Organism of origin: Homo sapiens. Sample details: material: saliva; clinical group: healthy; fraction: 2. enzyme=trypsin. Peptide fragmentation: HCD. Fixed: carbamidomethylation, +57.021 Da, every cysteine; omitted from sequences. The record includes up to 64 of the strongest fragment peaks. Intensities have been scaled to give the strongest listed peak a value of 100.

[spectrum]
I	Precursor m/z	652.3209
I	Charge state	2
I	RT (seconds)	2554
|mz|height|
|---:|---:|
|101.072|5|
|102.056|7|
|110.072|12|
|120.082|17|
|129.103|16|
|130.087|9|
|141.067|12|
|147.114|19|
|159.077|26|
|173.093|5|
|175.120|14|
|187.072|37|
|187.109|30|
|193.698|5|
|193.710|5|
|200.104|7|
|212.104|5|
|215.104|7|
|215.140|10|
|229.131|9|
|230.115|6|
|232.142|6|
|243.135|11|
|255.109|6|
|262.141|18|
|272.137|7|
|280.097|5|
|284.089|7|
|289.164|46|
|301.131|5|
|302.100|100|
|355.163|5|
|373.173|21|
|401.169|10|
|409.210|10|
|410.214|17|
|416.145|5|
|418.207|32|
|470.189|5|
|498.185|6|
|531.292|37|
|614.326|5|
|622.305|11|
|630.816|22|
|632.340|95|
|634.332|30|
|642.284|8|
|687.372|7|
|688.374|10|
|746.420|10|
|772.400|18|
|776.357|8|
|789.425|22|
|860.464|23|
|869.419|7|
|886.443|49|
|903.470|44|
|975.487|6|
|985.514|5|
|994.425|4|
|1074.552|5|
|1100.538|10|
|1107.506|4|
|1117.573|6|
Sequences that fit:
1. GEDVNR(cit)TLEGGR - firm
Calculated mass: 1302.6164 Da | Error: +8.3 ppm | Matched intensity: 60% | Cleavages seen: 10 of 11 | Protein: Myotrophin (MTPN, P58546) | Organism: Homo sapiens | Measured neutral mass: 1302.627 Da
Peak identities: y1 (175.120), y2 (232.142), y3 (289.164), y4 (418.207), y5 (531.292), y6 (632.340), y7 (789.425), y8 (903.470), y10 (1117.573), b2 (187.072), b3 (302.100), b4 (401.169), y3-NH3 (272.137), y6-H2O (614.326), y7-NH3 (772.400), y9-NH3 (985.514), y10-NH3 (1100.538), b3-H2O (284.089), b5-NH3 (498.185), a2 (159.077), a4 (373.173), internal-DV-CO (187.109), internal-DV (215.104), internal-TL (215.140), internal-LE (243.135), imm E (102.056)